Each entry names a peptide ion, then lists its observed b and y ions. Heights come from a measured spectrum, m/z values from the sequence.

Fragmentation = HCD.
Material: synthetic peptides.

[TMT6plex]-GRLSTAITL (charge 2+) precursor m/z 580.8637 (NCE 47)
132.102  58.2 y1
233.150  80.2 y2
287.192  12.8 b1
322.208  15.1 b4²⁺
372.732  87.2 b5²⁺
408.250  100.0 b6²⁺
443.293  25.6 b2
464.793  25.6 b7²⁺
515.316  4.7 b8²⁺
556.377  4.7 b3
643.409  5.8 b4
744.457  68.6 b5
815.494  66.3 b6
928.578  5.8 b7

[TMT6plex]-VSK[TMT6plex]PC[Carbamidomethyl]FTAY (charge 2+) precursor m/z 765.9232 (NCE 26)
182.081  2.0 y1
253.118  2.0 y2
329.239  18.0 b1
416.271  4.0 b2
435.794  1.0 b4²⁺
515.810  11.0 b5²⁺
589.344  32.0 b6²⁺
639.868  83.0 b7²⁺
675.386  100.0 b8²⁺
758.318  13.0 y6
773.529  18.0 b3
1030.612  1.0 b5
1115.576  3.0 y7
1177.680  2.0 b6
1202.608  13.0 y8

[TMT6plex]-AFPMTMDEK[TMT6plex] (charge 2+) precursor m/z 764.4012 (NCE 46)
301.207  100.0 b1
376.276  18.0 y1
448.276  29.0 b2
505.318  19.0 y2
545.328  3.0 b3
620.345  6.0 y3
676.369  4.0 b4
751.386  4.0 y4
777.417  2.0 b5
852.433  4.0 y5
983.474  2.0 y6
1023.484  1.0 b7
1080.527  1.0 y7

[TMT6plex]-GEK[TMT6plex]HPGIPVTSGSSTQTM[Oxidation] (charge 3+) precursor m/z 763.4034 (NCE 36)
166.053  54.0 y1
267.101  63.0 y2
395.159  4.0 y3
416.234  5.0 b2
455.779  40.0 b4²⁺
504.306  3.0 b5²⁺
532.816  37.0 b6²⁺
589.358  100.0 b7²⁺
637.885  7.0 b8²⁺
687.419  30.0 b9²⁺
737.943  9.0 b10²⁺
773.492  10.0 b3
781.459  5.0 b11²⁺
809.969  15.0 b12²⁺
853.486  14.0 b13²⁺
897.002  8.0 b14²⁺
910.551  40.0 b4
947.525  7.0 b15²⁺
1011.555  11.0 b16²⁺
1064.625  5.0 b6
1177.709  27.0 b7